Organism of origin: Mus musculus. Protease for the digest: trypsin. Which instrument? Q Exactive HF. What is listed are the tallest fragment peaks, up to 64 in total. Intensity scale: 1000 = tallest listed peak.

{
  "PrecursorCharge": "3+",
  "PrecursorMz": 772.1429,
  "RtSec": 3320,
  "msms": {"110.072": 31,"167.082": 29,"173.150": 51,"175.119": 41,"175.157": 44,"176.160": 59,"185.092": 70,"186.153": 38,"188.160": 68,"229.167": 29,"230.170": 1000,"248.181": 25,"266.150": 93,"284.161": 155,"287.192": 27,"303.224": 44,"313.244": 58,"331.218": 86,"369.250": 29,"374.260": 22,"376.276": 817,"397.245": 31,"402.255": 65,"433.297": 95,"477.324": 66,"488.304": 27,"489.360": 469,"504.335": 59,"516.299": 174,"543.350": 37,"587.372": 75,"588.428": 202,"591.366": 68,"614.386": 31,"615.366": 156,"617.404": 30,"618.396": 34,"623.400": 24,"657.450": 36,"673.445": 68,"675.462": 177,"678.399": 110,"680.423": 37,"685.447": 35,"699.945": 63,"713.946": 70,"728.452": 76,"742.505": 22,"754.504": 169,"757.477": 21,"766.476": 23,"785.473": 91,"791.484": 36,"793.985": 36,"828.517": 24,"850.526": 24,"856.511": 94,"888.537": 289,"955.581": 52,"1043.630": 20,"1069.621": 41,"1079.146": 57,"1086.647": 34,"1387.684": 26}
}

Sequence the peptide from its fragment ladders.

Precursor neutral mass is 2313.407 Da (m/z 772.1429, charge state 3+).

The y ions, taken from the C-terminus, build up from water plus a proton (19.018):
y1 376.276: +357.258 = K(+229.16)
y2 433.297: +57.021 = G
y3 504.335: +71.038 = A
y4 591.366: +87.031 = S
y5 678.399: +87.033 = S
y6 791.484: +113.085 = L/I
y7 888.537: +97.053 = P
Gap between the last y ion and the whole peptide (MH+): 1425.88 = an unresolved gap

b series, N-terminal residue first, counted from a proton (1.007):
b1 331.218: +330.211 = T with the terminal +229.16
b2 402.255: +71.037 = A
b3 516.299: +114.044 = N
b4 615.366: +99.067 = V
b5 728.452: +113.086 = L/I
b6 785.473: +57.021 = G
b7 856.511: +71.038 = A
b8 955.581: +99.070 = V
b9 1069.621: +114.040 = N

Given the precursor mass, the b ion at 1069.621 and the y ion at 888.537 break bonds that are 357.26 apart: K(+229.16)

Match = (+229.16)-TANVLGAVNK(+229.16)PLSSAGK(+229.16), mass (calc.) = 2313.399 Da. The steps do not tell L from I, so the letters chosen there are not shown by the ladders.

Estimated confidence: 99%
Fragment ions: {"230.170": "cleaved tag", "303.224": "a1", "331.218": "b1", "374.260": "a2", "376.276": "y1", "402.255": "b2", "433.297": "y2", "488.304": "a3", "504.335": "y3", "516.299": "b3", "587.372": "a4", "591.366": "y4", "615.366": "b4", "623.400": "y8^2+", "678.399": "y5", "680.423": "y9^2+", "713.946": "b10^2+", "728.452": "b5", "757.477": "a6", "785.473": "b6", "791.484": "y6", "793.985": "y12^2+", "828.517": "a7", "850.526": "y13^2+", "856.511": "b7", "888.537": "y7", "955.581": "b8", "1069.621": "b9"}